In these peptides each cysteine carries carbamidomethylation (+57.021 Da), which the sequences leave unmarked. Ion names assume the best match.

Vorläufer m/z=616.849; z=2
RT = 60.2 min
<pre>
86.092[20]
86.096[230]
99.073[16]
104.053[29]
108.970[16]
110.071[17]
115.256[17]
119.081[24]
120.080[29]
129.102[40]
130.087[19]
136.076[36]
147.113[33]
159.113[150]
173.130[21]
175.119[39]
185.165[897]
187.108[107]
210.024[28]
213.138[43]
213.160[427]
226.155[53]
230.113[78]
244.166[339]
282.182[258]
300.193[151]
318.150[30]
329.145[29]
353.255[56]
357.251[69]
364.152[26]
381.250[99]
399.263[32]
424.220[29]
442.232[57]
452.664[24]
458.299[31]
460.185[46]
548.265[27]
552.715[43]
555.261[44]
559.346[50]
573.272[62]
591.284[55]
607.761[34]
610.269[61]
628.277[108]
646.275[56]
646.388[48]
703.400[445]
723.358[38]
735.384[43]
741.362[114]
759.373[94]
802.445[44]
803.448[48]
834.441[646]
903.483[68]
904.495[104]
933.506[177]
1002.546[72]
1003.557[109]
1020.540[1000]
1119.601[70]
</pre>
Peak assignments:
147.113,y1+ +K
244.166,y2+ +P
357.251,y3+ +L
458.299,y4+ +T
559.346,y5+ +T
646.388,y6+ +S
703.400,y7+ +G
834.441,y8+ +M
933.506,y9+ +V
1020.540,y10+ +S
1119.601,y11+ +V
213.160,b2+ +LV
300.193,b3+ +S
399.263,b4+ +V
129.102,y1-H2O+
130.087,y1-NH3+
226.155,y2-H2O+
1002.546,y10-H2O+
282.182,b3-H2O+
381.250,b4-H2O+
185.165,a2+
159.113,int. VS-CO
187.108,int. VS
318.150,int. SVM
86.096,L/I immonium
104.053,M immonium
Candidate sequences: {"LVSVMGSTTLPK": 0.99}
Modified residues: none
Cleavages seen: 11 of 11
Protein match: Rhoptry neck protein RON3 (RON3, S8EX30)
Position in protein: 1202-1213
Protein's organism: Toxoplasma gondii
Observed mass: 1231.683 Da
Residues the ladder does not order: none

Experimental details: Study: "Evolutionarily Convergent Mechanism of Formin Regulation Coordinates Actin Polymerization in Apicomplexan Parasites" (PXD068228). Taxonomy: Toxoplasma gondii ME49. Sample details: strain: ME49; extract: in-gel tryptic digest. Digestion: trypsin. Spectra from Orbitrap Eclipse.